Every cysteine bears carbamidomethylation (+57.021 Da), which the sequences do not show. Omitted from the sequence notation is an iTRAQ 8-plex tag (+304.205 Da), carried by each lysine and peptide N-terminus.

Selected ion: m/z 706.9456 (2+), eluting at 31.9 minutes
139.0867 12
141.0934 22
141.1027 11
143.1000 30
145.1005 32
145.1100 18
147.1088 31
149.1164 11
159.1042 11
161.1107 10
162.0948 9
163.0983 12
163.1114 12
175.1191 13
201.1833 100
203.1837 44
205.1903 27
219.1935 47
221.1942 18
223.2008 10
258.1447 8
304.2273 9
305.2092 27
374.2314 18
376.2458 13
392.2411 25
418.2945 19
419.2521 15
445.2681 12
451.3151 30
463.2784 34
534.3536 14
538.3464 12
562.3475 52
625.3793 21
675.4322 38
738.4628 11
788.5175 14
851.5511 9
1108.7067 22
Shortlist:
1. SAVLISSK (confidence 99%)
Calculated monoisotopic mass: 1411.8860 Da; Backbone bonds with an ion: 7 of 7; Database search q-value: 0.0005; Precursor neutral mass: 1411.877 Da
Peak identities: 305.2092 -> intact tag; 392.2411 -> b1+; 445.2681 -> b2-H2O+; 451.3151 -> y1+; 463.2784 -> b2+; 534.3536 -> a3+; 538.3464 -> y2+; 562.3475 -> b3+; 625.3793 -> y3+; 675.4322 -> b4+; 738.4628 -> y4+; 788.5175 -> b5+; 851.5511 -> y5+

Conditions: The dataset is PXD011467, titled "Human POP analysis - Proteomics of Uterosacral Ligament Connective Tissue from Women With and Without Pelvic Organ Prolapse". The specimen is from Homo sapiens. Sample conditions: material: uterosacral ligament connective tissue. The digesting enzyme was trypsin. The instrument used was Q Exactive.